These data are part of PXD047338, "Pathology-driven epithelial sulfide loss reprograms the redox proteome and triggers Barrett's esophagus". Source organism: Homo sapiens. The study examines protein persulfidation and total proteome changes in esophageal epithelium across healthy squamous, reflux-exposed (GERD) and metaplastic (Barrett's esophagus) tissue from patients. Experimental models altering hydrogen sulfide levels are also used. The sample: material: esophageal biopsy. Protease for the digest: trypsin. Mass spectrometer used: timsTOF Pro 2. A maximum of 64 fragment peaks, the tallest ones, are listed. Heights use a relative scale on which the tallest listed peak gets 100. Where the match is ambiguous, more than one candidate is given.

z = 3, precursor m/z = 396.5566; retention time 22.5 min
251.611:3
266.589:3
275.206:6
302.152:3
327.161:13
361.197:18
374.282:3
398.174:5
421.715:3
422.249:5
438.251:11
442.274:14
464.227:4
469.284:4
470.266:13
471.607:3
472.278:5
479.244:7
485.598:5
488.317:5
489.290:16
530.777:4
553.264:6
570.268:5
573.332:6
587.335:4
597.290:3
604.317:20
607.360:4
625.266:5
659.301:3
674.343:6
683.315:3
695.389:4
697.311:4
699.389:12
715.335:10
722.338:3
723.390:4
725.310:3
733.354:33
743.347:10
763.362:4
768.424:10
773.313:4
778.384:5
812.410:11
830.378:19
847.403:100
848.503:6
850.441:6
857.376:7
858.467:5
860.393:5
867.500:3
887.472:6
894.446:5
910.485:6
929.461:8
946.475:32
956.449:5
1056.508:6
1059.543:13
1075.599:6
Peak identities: y2+ = 361.20 | y3+ = 489.29 | y4+ = 604.32 | y5+ = 733.35 | y6-NH3+ = 830.38 | y6+ = 847.40 | y7+ = 946.48 | y8+ = 1059.54
Interpretation: KLVNEDKWR, probability 99%
Molecular formula: C53H86N16O15; Mass error: +1.8 ppm; Bonds covered: 7 of 8; Protein's organism: Homo sapiens; Precursor neutral mass: 1186.648 Da